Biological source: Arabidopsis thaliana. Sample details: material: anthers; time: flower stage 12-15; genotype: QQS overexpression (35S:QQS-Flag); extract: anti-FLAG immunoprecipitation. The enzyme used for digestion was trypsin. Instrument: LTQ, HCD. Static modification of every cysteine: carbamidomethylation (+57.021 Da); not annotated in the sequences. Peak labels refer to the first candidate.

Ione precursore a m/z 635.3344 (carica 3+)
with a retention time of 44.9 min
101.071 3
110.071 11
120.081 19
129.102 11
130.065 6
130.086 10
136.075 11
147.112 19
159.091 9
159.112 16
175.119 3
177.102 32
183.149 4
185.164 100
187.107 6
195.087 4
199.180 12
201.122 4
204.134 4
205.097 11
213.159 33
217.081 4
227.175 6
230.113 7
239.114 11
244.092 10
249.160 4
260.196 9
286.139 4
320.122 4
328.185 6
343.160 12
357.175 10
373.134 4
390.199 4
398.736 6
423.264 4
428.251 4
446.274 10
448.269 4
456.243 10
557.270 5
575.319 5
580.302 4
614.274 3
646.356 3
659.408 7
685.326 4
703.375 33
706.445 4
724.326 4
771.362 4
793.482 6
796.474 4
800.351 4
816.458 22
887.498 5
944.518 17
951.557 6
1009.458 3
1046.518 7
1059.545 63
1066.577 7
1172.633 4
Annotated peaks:
mz,ion
147.112,y1 +K
260.196,y2 +L
159.112,y3^2 +G
659.408,y7
398.736,y8^2 +H
448.269,y9^2 +V
239.114,b2 +TH
724.326,b6
1009.458,b9 +VAD
129.102,y1-H2O
130.086,y1-NH3
101.071,immonium Q
110.071,immonium H
Proposed peptides:
1. THDEQLVADVHALSAGLK	probable, 90%
Mass error: +0.8 ppm
Bond coverage: 8 of 17